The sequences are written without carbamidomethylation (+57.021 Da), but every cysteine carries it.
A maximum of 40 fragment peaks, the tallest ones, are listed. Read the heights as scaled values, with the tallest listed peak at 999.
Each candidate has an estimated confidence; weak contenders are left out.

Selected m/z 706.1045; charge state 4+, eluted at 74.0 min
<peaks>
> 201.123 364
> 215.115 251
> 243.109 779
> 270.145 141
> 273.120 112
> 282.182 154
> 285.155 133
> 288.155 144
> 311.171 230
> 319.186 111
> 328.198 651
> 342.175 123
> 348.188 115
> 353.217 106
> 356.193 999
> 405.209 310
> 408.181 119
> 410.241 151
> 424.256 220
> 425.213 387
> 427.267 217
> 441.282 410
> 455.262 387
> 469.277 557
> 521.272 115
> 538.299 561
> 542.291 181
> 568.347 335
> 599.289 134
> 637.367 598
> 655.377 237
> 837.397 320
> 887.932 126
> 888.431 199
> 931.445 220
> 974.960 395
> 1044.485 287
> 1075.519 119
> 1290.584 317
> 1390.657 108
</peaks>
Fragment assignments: no ion series assigned
Interpretation: no reliable match
Neutral mass: 2820.389 Da

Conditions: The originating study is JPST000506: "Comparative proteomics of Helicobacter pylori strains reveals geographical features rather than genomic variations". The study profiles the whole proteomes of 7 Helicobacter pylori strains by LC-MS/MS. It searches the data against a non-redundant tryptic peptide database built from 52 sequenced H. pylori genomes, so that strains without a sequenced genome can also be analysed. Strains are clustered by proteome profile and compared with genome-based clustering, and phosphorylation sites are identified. Conditions of this sample: organism: Helicobacter pylori. Enzyme: trypsin.